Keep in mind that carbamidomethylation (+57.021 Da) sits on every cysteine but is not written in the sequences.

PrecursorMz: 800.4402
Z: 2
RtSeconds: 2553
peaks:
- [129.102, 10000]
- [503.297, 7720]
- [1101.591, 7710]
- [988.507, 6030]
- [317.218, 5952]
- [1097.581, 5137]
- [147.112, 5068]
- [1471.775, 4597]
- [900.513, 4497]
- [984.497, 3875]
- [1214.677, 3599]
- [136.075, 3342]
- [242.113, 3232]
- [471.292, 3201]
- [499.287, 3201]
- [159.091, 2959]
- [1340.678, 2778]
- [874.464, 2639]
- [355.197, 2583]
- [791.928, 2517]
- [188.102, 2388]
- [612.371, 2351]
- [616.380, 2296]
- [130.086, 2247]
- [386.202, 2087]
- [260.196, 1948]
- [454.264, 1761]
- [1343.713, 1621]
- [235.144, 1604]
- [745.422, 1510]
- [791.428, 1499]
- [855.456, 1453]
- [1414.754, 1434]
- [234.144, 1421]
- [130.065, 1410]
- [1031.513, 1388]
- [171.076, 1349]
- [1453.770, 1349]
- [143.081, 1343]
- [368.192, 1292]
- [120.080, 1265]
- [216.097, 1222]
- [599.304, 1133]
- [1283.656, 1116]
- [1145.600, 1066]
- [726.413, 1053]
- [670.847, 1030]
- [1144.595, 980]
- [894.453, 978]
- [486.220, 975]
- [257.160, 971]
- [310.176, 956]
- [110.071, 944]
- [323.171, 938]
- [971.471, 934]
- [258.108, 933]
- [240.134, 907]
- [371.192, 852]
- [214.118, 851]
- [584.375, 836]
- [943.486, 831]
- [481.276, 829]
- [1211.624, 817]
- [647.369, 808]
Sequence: KGAEILNEEIWGLK (99%)
Formula: C73H118N18O22; Calculated mass: 1598.8668 Da; Share of listed intensity explained: 75%; Organism: Prevotella intermedia; Neutral mass: 1598.866 Da
Identified fragments:
129.102 y1-H2O
130.086 y1-NH3
147.112 y1
159.091 imm(W)
240.134 b3-NH3
257.160 b3
258.108 internal-GAE
260.196 y2
317.218 y3
355.197 b7-NH3++
368.192 b4-H2O
371.192 internal-GAEI
386.202 b4
471.292 a5
481.276 b5-H2O
486.220 internal-LNEE
499.287 b5
503.297 y4
584.375 a6
612.371 b6
616.380 y5
670.847 b12++
726.413 b7
745.422 y6
791.428 precursor-H2O++
791.928 precursor-NH3++
855.456 b8
874.464 y7
984.497 b9
988.507 y8
1097.581 b10
1101.591 y9
1214.677 y10
1283.656 b11
1340.678 b12
1343.713 y11
1414.754 y12
1453.770 b13
1471.775 y13

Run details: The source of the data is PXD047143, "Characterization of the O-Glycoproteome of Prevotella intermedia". The origin of the sample is Prevotella intermedia ATCC 25611 = DSM 20706. Sample conditions: strain: ATCC 25611. Digestion enzyme: trypsin. Mass spectrometer used: Orbitrap Fusion Lumos.